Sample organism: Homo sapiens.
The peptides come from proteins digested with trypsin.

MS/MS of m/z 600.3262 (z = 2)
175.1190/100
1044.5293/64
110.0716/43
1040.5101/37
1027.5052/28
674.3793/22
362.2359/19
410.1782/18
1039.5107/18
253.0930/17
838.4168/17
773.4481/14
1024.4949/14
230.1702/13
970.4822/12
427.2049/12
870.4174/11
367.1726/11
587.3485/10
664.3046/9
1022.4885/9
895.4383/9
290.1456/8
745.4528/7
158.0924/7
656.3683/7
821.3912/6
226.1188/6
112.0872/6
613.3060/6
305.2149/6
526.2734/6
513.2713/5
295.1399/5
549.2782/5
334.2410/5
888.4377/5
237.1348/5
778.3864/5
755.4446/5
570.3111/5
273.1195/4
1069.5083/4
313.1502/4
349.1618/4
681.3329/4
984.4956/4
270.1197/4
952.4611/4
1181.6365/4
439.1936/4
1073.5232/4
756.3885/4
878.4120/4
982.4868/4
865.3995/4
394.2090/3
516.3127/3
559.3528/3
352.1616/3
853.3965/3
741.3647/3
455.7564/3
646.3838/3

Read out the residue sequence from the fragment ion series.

Given a precursor m/z of 600.3262 and a charge of 2+, the neutral mass equals 1198.638 Da.

y ions read from the C-terminal end; the starting point is water plus a proton (19.018):
y1 175.1190: +156.1012 = R
y2 290.1456: +115.0266 = D
y3 427.2049: +137.0593 = H
y4 526.2734: +99.0685 = V
y5 613.3060: +87.0326 = S
y(n) 741.3647: +128.0587 = a mass that would fit Q, or A + G
y(n) 838.4168: +97.0521 = P
From: last y ion; to: whole peptide (MH+); difference: 361.23 = G with the terminal +304.21

b ladder, starting at 1.007 for a proton, read from the N-terminus:
b1 362.2359: +361.2286 = G with the terminal +304.21
b3 516.3127: +154.0768 = a mass that would fit G + P
b4 587.3485: +71.0358 = A
b5 674.3793: +87.0308 = S
b6 773.4481: +99.0688 = V
Difference between MH+ less water and the last b ion: 408.19 = an open gap

Between the cleavages of b 516.3127 and y 741.3647, by the precursor mass: 57.02 = G

The peptide [TMTpro]-GPGASVHDR is the match, with a theoretical mass of 1198.638 Da.

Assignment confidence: 99%
Ion assignments: 110.0716 = imm H, 112.0872 = imm R-NH3, 158.0924 = y(1)-NH3, 175.1190 = y(1), 226.1188 = internal PGA, 237.1348 = internal VH, 253.0930 = internal HD, 273.1195 = y(2)-NH3, 290.1456 = y(2), 305.2149 = tag ion, 313.1502 = internal PGAS, 334.2410 = a(1), 352.1616 = internal VHD, 362.2359 = b(1), 410.1782 = y(3)-NH3, 427.2049 = y(3), 439.1936 = internal SVHD, 455.7564 = b(7)++, 513.2713 = b(8)++, 516.3127 = b(3), 526.2734 = y(4), 549.2782 = internal PGASVH, 559.3528 = a(4), 587.3485 = b(4), 613.3060 = y(5), 646.3838 = a(5), 656.3683 = b(5)-H2O, 674.3793 = b(5), 741.3647 = y(7), 745.4528 = a(6), 755.4446 = b(6)-H2O, 773.4481 = b(6), 821.3912 = y(8)-NH3, 838.4168 = y(8)